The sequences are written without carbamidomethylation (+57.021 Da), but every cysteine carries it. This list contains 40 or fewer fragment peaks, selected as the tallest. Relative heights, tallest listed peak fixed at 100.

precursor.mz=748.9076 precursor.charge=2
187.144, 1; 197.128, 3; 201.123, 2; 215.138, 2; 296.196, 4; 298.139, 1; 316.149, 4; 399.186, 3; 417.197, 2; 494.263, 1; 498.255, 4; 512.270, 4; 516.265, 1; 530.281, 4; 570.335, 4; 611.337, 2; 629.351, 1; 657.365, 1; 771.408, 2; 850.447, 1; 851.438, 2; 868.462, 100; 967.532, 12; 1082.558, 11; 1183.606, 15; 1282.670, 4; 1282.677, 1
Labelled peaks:
y6: 570.335
y7: 657.365
y8: 771.408
y9: 868.462
y10: 967.532
y11: 1082.558
y12: 1183.606
y13: 1282.677
b2: 215.138
b5: 530.281
b6: 629.351
y9-H2O: 850.447
y9-NH3: 851.438
b2-H2O: 197.128
b3-H2O: 296.196
b5-H2O: 512.270
b6-H2O: 611.337
a2: 187.144
int. TV: 201.123
int. VTD-H2O: 298.139
int. VTD: 316.149
int. TVTD: 417.197
Rank 1: ITVTDVPNSPGVAAR
How sure: 0.99
Elemental formula: C64H109N19O22 | Theoretical neutral mass: 1495.7995 Da | Mass error: +0.8 ppm | Explained intensity: 93% | Order not fixed by the main ion series: I1-T2, P10-R15

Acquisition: Sample: Schaalia odontolytica. Sample conditions: material: cell wall; medium: brain heart infusion (BHI) broth; time: 24 h growth; extract: mutanolysin-released cell wall proteins. Protein digestion was performed with trypsin. Note that the instrument was Orbitrap Fusion.